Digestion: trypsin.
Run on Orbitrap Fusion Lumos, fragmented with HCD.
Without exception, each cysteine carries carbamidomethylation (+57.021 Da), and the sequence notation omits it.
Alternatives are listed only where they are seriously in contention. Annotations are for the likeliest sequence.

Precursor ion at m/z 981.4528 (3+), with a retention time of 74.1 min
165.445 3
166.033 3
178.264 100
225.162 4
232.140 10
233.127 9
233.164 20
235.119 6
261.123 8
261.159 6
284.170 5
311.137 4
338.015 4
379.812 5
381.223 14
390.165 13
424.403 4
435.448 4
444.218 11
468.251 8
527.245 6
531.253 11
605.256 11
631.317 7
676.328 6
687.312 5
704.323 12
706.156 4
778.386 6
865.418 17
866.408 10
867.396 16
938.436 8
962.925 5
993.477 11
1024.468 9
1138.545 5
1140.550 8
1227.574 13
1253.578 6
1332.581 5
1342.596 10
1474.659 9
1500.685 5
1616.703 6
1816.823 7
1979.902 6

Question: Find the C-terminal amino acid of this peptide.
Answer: That is lysine (K).

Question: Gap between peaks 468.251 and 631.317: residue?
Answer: The observed gap, 163.066, agrees with the residue mass of tyrosine (Y), 163.063.

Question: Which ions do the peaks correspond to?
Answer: 284.170 y2 +HK, 381.223 y3 +P, 468.251 y4 +S, 631.317 y5 +Y, 778.386 y6 +F, 993.477 y8 +QS, 1140.550 y9 +F, 1227.574 y10 +S, 1342.596 y11 +D, 261.159 b2 +FL, 1332.581 y23-H2O²⁺, 233.164 a2, 390.165 int. PYE, 605.256 int. PYESQ, 704.323 int. PYESQV

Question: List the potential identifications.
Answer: FLPYESQVYSLDSADSFQSFYSPHK - almost certain, 99%

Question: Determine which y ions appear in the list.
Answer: y2, y3, y4, y5, y6, y8, y9, y10 and y11.

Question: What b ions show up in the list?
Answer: b2.

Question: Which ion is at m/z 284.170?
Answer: mz=284.170; ion=y2; description=the last 2 residues (HK), charge 1+

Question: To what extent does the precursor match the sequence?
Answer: Calculation gives m/z 981.4555, hence an error of -2.7 ppm.